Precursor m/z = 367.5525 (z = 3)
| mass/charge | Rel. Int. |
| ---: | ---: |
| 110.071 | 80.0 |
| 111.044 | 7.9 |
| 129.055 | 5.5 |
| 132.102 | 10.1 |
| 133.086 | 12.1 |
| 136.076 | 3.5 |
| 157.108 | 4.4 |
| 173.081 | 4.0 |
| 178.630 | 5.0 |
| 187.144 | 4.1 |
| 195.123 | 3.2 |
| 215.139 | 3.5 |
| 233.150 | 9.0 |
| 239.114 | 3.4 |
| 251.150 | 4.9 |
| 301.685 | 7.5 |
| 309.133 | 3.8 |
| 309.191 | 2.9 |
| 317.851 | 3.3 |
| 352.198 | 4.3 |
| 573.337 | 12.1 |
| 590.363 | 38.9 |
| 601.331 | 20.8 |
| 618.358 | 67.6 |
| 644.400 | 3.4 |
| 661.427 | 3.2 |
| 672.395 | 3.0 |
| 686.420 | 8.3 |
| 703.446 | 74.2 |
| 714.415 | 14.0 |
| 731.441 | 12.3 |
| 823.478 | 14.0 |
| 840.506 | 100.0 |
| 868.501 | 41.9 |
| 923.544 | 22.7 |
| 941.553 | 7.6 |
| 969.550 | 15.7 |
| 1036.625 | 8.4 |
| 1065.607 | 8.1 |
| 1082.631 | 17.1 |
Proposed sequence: RRAPHLHTL
Confidence: 99%
Mods: none | Molecular formula: C48H81N19O11 | Mass error: -0.6 ppm | Explained intensity: 76% | Bonds covered: 5 of 8 | Protein match: Cyclin-G-associated kinase (GAK, O14976) | Organism: Homo sapiens | Measured neutral mass: 1099.636 Da
Fragment ions: y1 132.10 | y2 233.15 | b2++ 157.11 | b5 618.36 | b6 731.44 | b7 868.50 | b8 969.55 | y2-H2O 215.14 | y3-H2O 352.20 | b5-NH3 601.33 | b6-NH3 714.42 | a5 590.36 | a6 703.45 | a7 840.51 | a8 941.55 | internal HT 239.11 | internal HL 251.15 | immonium H 110.07

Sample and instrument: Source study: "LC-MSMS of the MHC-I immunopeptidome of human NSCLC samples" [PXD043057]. Sample origin: Homo sapiens. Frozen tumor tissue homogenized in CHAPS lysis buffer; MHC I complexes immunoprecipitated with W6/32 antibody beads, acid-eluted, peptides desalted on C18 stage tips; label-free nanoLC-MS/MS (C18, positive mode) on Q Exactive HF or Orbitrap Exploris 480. Recorded for this sample: material: lung tumor tissue; clinical group: non-small cell lung carcinoma; extract: MHC class I immunoprecipitation (W6/32), eluted peptides. The peptides were measured without protease digestion.